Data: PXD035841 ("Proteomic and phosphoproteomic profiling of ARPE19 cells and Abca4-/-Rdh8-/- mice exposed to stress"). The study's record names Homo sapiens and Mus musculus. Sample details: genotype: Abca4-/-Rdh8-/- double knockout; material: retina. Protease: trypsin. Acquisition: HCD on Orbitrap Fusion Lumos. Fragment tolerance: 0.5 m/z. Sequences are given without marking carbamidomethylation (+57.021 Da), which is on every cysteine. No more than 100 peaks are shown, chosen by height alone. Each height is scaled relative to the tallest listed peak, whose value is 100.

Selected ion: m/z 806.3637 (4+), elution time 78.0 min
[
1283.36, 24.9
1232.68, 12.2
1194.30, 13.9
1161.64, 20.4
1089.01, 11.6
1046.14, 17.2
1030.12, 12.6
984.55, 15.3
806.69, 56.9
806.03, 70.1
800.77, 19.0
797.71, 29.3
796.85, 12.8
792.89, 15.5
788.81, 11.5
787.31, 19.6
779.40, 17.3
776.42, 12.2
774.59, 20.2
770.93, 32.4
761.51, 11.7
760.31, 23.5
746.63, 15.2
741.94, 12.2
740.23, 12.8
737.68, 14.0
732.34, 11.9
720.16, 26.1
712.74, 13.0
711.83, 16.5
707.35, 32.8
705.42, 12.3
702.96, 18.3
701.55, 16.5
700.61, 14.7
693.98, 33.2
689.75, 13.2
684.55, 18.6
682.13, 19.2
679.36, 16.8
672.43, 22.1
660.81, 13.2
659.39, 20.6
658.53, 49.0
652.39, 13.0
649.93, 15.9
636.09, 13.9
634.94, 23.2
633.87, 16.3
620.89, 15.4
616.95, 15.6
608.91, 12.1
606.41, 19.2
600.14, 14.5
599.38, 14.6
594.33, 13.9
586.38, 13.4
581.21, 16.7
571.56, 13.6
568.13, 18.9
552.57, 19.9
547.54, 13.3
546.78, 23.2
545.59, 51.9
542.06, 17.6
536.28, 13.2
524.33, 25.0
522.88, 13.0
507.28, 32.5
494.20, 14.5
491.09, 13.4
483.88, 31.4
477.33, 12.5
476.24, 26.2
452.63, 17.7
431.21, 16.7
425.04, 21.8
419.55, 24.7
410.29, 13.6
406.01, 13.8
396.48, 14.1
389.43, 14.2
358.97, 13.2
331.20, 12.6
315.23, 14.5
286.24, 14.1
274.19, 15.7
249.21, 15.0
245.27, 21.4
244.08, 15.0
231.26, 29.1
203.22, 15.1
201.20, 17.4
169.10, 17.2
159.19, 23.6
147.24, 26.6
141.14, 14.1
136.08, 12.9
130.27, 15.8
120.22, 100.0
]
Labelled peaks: 147.24 [y(1)+ +K]; 545.59 [y(5)+]; 658.53 [y(6)+ +L]; 1046.14 [y(19)++]; 524.33 [b(4)+]; 419.55 [b(7)++ +PES]; 984.55 [b(8)+ +F]; 1232.68 [b(10)+ +FT]; 616.95 [b(10)++]; 249.21 [b(2)-NH3+]; 507.28 [b(4)-NH3+]; 120.22 [imm F]; 159.19 [imm W]; 546.78 [y(5)+ M+1]; 659.39 [y(6)+ M+1]
Possible peptides:
1) QHEEPESFFTWFTDHSDAGADELGEVIK via the M+1 peak - 0.90
Elemental formula: C144H201N35O50
Residues whose order the peaks leave open: Q1-E4, P5-S7, W11-E22, G24-I27